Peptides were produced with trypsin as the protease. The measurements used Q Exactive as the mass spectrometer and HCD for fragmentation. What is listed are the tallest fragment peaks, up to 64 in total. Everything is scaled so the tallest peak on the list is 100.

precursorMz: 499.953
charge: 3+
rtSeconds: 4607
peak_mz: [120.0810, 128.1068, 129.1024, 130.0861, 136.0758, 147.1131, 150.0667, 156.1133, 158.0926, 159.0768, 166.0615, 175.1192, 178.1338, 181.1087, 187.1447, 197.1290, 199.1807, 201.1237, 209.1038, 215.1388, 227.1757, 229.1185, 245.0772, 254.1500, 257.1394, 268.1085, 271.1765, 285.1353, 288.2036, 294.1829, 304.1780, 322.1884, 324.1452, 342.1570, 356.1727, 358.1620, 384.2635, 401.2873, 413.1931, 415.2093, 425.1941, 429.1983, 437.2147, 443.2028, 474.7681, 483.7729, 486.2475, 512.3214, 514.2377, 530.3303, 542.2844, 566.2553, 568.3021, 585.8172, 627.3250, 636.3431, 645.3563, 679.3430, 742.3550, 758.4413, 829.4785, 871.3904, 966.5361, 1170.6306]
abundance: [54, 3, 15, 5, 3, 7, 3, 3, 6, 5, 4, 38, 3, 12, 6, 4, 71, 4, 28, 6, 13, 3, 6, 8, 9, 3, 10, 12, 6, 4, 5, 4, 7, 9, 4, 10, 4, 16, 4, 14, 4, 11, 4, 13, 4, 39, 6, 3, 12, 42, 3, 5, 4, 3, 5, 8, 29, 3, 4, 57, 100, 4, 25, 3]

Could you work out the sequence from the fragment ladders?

Precursor neutral mass is 1496.837 Da (m/z 499.953, charge state 3+).

The y-ion series, read from the C-terminus, with a start of 19.018 (water plus a proton):
y1 175.1192: +156.1014 = R
y2 288.2036: +113.0844 = L/I
y3 401.2873: +113.0837 = L/I
y4 530.3303: +129.0430 = E
y5 645.3563: +115.0260 = D
y6 758.4413: +113.0850 = L/I
y7 829.4785: +71.0372 = A
y8 966.5361: +137.0576 = H
y10 1170.6306: +204.0945 = a gap (could be F + G, in either order)
What remains between the final y ion and the whole peptide (MH+)? 327.21 = an unread stretch

Result: <327.21><204.0945>HALDELLR, incomplete where a mass is shown. L stands for leucine or isoleucine, which have the same mass.

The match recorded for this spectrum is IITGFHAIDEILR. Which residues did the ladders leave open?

327.21 Da is IIT, whose residues add up to 327.216.
204.0945 Da is GF, whose residues add up to 204.090.
Peptide mass: 1496.835 Da (calculated).

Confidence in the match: firm
Peak annotations: 175.12 y1; 288.20 y2; 401.29 y3; 530.33 y4; 645.36 y5; 758.44 y6; 829.48 y7; 966.54 y8; 483.77 y8++; 1170.63 y10; 585.82 y10++; 636.34 y11++; 227.18 b2; 158.09 y1-NH3; 271.18 y2-NH3; 384.26 y3-NH3; 512.32 y4-H2O; 474.77 y8-H2O++; 199.18 a2; 159.08 internal TG; 181.11 internal HA-CO; 187.14 internal IT-CO; 197.13 internal IT-H2O; 201.12 internal ID-CO; 209.10 internal HA; 215.14 internal IT; 229.12 internal ID; 245.08 internal DE; 257.14 internal FH-CO; 285.14 internal FH; 322.19 internal HAI; 342.16 internal GFH; 356.17 internal FHA; 358.16 internal IDE; 413.19 internal GFHA; 429.20 internal AIDE; 437.21 internal HAID; 443.20 internal TGFH; 120.08 imm. F